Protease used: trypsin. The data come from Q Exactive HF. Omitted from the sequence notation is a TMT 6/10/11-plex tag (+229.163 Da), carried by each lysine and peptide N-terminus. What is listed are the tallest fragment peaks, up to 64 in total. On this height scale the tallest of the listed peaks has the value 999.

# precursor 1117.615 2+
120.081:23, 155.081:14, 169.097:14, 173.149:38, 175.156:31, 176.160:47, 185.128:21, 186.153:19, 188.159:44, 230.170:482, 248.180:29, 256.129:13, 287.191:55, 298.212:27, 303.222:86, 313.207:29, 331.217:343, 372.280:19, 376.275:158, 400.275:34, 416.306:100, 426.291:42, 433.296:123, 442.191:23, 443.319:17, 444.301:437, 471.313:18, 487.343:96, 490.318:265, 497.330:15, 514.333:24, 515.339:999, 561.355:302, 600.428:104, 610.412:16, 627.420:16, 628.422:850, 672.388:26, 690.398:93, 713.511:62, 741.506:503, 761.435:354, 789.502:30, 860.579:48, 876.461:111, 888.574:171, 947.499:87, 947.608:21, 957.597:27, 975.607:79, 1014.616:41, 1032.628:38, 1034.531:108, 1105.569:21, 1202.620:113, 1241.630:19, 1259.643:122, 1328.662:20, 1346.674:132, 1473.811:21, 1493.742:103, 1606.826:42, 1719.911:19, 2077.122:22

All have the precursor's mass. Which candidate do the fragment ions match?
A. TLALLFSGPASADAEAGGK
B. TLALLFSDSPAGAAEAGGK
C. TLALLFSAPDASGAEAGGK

Which one? A, TLALLFSGPASADAEAGGK. b and y ion matches: 25 for A, 19 for B and 19 for C.

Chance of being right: 0.99
Labelled peaks:
imm(F) 120.08
internal-GP 155.08
internal-PA 169.10
internal-LA 185.13
whole tag 230.17
internal-PAS 256.13
internal-LAL 298.21
a_1 303.22
b_1 331.22
y_1 376.28
a_2 416.31
b_2-H2O 426.29
y_2 433.30
internal-PASAD 442.19
b_2 444.30
a_3 487.34
y_3 490.32
b_3-H2O 497.33
b_3 515.34
y_4 561.36
a_4 600.43
b_4-H2O 610.41
b_4 628.42
y_5-H2O 672.39
y_5 690.40
a_5 713.51
b_5 741.51
y_6 761.44
a_6 860.58
y_7 876.46
b_6 888.57
y_8 947.50
a_7 947.61
b_7-H2O 957.60
b_7 975.61
b_8-H2O 1014.62
b_8 1032.63
y_9 1034.53
y_10 1105.57
y_11 1202.62
y_12-H2O 1241.63
y_12 1259.64
y_13-H2O 1328.66
y_13 1346.67
b_13 1473.81
y_14 1493.74
y_15 1606.83
y_16 1719.91